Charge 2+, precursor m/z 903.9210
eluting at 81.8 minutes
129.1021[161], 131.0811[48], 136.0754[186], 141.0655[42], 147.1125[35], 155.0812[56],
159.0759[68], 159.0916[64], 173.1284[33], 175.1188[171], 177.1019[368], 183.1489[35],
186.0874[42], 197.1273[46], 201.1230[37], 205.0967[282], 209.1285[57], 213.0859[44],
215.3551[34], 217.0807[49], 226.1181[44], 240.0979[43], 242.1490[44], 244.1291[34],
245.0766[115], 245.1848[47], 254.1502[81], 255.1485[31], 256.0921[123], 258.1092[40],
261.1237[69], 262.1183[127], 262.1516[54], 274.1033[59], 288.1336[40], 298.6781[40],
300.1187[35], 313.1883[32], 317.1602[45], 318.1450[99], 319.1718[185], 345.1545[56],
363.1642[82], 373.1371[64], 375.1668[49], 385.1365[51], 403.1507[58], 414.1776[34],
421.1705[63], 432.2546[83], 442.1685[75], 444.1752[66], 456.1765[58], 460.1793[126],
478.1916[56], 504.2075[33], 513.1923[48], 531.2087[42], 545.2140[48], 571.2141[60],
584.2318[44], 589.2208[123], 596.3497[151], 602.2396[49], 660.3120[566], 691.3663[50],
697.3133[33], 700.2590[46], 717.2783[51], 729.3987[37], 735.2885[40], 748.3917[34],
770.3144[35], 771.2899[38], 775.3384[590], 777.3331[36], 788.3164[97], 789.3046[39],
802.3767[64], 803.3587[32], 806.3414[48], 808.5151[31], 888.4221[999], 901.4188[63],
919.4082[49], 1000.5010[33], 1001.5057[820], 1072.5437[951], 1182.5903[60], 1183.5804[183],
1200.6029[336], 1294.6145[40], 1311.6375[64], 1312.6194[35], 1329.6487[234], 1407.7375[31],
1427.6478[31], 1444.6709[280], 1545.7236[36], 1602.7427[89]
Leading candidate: GFGTDEQAIIDC(+125.05)LGSR - confident, 99%
Modified residues: N-ethylmaleimide on C12
Theoretical neutral mass: 1805.8254 Da
Mass error: +1.1 ppm
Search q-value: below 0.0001
Measured neutral mass: 1805.827 Da
Fragment ions:
131.0811  GT-CO internal
141.0655  GT-H2O internal
159.0759  GT internal
175.1188  y1
177.1019  a2
205.0967  b2
217.0807  TD internal
240.0979  EQ-H2O internal
245.0766  DE internal
256.0921  GTD-H2O internal
258.1092  EQ internal
262.1183  b3
262.1516  y2
274.1033  GTD internal
313.1883  QAI internal
319.1718  y3
345.1545  b4-H2O
363.1642  b4
373.1371  DEQ internal
421.1705  FGTD internal
432.2546  y4
444.1752  DEQA internal
460.1793  b5-H2O
478.1916  b5
589.2208  b6-H2O
660.3120  y5
717.2783  b7-H2O
735.2885  b7
775.3384  y6
788.3164  b8-H2O
789.3046  b8-NH3
888.4221  y7
919.4082  b9
1001.5057  y8
1072.5437  y9
1182.5903  y10-H2O
1183.5804  y10-NH3
1200.6029  y10
1311.6375  y11-H2O
1312.6194  y11-NH3
1329.6487  y11
1427.6478  y12-NH3
1444.6709  y12
1545.7236  y13
1602.7427  y14

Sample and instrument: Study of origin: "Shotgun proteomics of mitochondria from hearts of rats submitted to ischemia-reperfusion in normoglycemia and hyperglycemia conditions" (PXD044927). The specimen is from Rattus norvegicus. Study of how hyperglycemia affects heart sensitivity to ischemia-reperfusion. Isolated rat hearts were perfused ex vivo with normoglycemic or hyperglycemic Krebs-Henseleit buffer and submitted to ischemia-reperfusion, and cardiac mitochondria were analysed by label-free shotgun proteomics. Conditions of this sample: material: cardiac mitochondria; treatment: ex vivo ischemia-reperfusion; medium: hyperglycemic Krebs-Henseleit buffer. Proteolytic enzyme: trypsin. Mass spectrometer: Q Exactive HF.